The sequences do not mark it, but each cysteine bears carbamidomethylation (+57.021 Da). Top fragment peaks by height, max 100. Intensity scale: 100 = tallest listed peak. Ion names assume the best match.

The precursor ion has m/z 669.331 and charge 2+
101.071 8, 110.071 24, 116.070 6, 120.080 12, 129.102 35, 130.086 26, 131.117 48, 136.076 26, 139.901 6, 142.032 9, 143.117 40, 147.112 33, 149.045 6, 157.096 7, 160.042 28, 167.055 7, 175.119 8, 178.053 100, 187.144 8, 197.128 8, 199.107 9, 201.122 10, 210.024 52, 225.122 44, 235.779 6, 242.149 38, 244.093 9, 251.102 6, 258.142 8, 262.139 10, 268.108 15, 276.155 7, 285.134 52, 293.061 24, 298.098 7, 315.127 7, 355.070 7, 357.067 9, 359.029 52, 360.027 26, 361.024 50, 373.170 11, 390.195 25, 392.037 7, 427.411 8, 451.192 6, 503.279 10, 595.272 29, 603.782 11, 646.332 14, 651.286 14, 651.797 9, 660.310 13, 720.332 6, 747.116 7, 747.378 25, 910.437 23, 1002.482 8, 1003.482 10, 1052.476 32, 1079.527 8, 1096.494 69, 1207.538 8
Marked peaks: 1096.494 [y9] | 225.122 [b2-NH3] | 242.149 [b2] | 129.102 [y1-H2O] | 147.112 [y1] | 136.076 [imm. Y] | 130.086 [y1-NH3] | 390.195 [y3] | 747.378 [y6] | 910.437 [y7] | 646.332 [y5] | 660.310 [precursor-H2O^2] | 373.170 [y3-NH3] | 603.782 [y10-H2O^2] | 503.279 [y4] | 101.071 [imm. Q] | 258.142 [y2-H2O] | 1207.538 [y10-NH3] | 276.155 [y2] | 315.127 [internal QGE]
Hits:
1. LQGEYTE(me)LNEK	strong
Elemental formula: C58H92N14O22
Explained intensity: 35%
Bond coverage: 8 of 10
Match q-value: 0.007
Protein match: Myosin-2 heavy chain (mhcA, P08799)
Observed mass: 1336.647 Da
Residues the ladder does not order: L1-Q2, G3-E4

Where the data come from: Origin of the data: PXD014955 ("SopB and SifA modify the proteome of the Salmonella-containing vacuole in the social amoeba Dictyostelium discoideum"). Species in the dataset: Dictyostelium discoideum and Salmonella enterica subsp. enterica serovar Typhimurium str. 14028S. The sample: fraction: gel slice 1. The peptides result from digestion with trypsin. Tandem mass spectra were obtained on Q Exactive by means of HCD fragmentation.